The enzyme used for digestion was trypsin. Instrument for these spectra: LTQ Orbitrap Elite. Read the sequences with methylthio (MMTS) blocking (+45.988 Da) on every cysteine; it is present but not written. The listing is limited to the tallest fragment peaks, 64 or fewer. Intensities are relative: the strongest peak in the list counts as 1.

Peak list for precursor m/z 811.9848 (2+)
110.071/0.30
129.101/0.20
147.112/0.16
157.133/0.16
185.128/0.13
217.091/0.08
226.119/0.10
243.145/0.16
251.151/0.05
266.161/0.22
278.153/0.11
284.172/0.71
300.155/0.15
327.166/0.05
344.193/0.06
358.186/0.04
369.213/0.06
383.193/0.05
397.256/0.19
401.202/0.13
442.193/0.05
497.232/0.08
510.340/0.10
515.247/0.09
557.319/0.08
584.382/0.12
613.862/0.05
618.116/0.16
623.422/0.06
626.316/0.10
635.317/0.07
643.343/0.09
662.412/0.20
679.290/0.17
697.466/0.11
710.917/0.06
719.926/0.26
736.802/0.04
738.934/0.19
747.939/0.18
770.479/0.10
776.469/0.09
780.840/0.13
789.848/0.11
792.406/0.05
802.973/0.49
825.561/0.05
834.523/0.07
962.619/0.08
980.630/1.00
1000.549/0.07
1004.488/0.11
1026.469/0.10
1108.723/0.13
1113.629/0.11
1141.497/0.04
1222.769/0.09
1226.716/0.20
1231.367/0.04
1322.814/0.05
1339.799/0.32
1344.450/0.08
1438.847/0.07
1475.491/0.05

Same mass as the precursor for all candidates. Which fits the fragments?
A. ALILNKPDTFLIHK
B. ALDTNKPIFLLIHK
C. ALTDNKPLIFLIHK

Candidate B: ALDTNKPIFLLIHK. The b and y ion matches total 14 for A, 24 for B and 21 for C.

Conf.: 99%
Identified fragments:
- imm H, 110.071
- y1-H2O, 129.101
- y1, 147.112
- a2, 157.133
- b2, 185.128
- int. NK, 243.145
- int. IH, 251.151
- y2-H2O, 266.161
- y2, 284.172
- b3, 300.155
- int. TNK, 344.193
- b4-H2O, 383.193
- y3, 397.256
- b4, 401.202
- b5-H2O, 497.232
- y4, 510.340
- b5, 515.247
- b10^2, 557.319
- int. PIFLL, 584.382
- b11^2, 613.862
- y5, 623.422
- b6-NH3, 626.316
- b6, 643.343
- y11^2, 662.412
- int. PIFLLI, 697.466
- y12-H2O^2, 710.917
- y12^2, 719.926
- b13^2, 738.934
- y13^2, 776.469
- p-H2O^2, 802.973
- y8, 980.630
- b9, 1000.549
- y9, 1108.723
- b10, 1113.629
- y10, 1222.769
- b11, 1226.716
- b12, 1339.799
- y12, 1438.847